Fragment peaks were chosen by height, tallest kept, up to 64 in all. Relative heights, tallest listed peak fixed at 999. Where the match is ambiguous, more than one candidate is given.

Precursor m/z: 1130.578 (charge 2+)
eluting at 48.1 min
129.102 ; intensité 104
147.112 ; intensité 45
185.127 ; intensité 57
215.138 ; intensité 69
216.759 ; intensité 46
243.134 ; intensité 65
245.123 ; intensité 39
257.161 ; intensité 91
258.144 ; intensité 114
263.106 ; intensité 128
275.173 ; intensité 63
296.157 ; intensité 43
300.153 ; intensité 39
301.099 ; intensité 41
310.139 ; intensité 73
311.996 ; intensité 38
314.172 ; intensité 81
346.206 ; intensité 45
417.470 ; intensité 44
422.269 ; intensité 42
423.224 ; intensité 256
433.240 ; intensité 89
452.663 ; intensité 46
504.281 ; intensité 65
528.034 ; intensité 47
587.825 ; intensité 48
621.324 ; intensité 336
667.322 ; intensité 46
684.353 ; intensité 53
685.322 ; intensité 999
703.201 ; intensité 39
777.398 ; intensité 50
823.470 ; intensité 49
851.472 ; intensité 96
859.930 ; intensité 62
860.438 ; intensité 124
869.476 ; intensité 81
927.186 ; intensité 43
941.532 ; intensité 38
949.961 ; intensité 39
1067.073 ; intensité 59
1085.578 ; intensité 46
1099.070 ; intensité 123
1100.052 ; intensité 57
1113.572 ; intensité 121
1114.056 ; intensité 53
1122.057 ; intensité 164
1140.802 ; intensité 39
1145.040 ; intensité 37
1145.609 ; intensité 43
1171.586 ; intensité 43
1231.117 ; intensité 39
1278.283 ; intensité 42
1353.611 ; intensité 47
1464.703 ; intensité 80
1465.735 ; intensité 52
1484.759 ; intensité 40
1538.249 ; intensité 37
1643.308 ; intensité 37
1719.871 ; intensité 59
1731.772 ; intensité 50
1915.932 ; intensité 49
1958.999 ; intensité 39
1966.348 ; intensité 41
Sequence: ELALDAALGC(+57.02)RIAELC(+57.02)ASAQK (prob. 99%)
Mods: carbamidomethylation on C10 and carbamidomethylation on C16
Theoretical neutral mass: 2259.1351 Da
Order not fixed by the main ion series: E1-L2, L4-D5, L8-E14, L15-C16
Fragment matches:
129.102 ; intensité 104 (y1-H2O)
147.112 ; intensité 45 (y1)
185.127 ; intensité 57 (?)
215.138 ; intensité 69 (a2)
216.759 ; intensité 46 (?)
243.134 ; intensité 65 (b2)
245.123 ; intensité 39 (?)
257.161 ; intensité 91 (y2-H2O)
258.144 ; intensité 114 (y2-NH3)
263.106 ; intensité 128 (?)
275.173 ; intensité 63 (y2)
296.157 ; intensité 43 (b3-H2O)
300.153 ; intensité 39 (internal-ALD)
301.099 ; intensité 41 (?)
310.139 ; intensité 73 (?)
311.996 ; intensité 38 (?)
314.172 ; intensité 81 (b3)
346.206 ; intensité 45 (y3)
417.470 ; intensité 44 (?)
422.269 ; intensité 42 (?)
423.224 ; intensité 256 (?)
433.240 ; intensité 89 (y4)
452.663 ; intensité 46 (?)
504.281 ; intensité 65 (y5)
528.034 ; intensité 47 (?)
587.825 ; intensité 48 (?)
621.324 ; intensité 336 (?)
667.322 ; intensité 46 (?)
684.353 ; intensité 53 (b7)
685.322 ; intensité 999 (?)
703.201 ; intensité 39 (?)
777.398 ; intensité 50 (y7)
823.470 ; intensité 49 (?)
851.472 ; intensité 96 (?)
859.930 ; intensité 62 (y16++)
860.438 ; intensité 124 (y16++ 13C)
869.476 ; intensité 81 (?)
927.186 ; intensité 43 (?)
941.532 ; intensité 38 (?)
949.961 ; intensité 39 (?)
1067.073 ; intensité 59 (?)
1085.578 ; intensité 46 (?)
1099.070 ; intensité 123 (?)
1100.052 ; intensité 57 (?)
1113.572 ; intensité 121 (?)
1114.056 ; intensité 53 (?)
1122.057 ; intensité 164 (precursor-NH3++)
1140.802 ; intensité 39 (?)
1145.040 ; intensité 37 (?)
1145.609 ; intensité 43 (?)
1171.586 ; intensité 43 (?)
1231.117 ; intensité 39 (?)
1278.283 ; intensité 42 (?)
1353.611 ; intensité 47 (?)
1464.703 ; intensité 80 (?)
1465.735 ; intensité 52 (b14-H2O)
1484.759 ; intensité 40 (?)
1538.249 ; intensité 37 (?)
1643.308 ; intensité 37 (?)
1719.871 ; intensité 59 (?)
1731.772 ; intensité 50 (?)
1915.932 ; intensité 49 (?)
1958.999 ; intensité 39 (?)
1966.348 ; intensité 41 (?)

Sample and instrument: Sample conditions: run type: standard. Fragmentation: HCD. Material: synthetic peptides.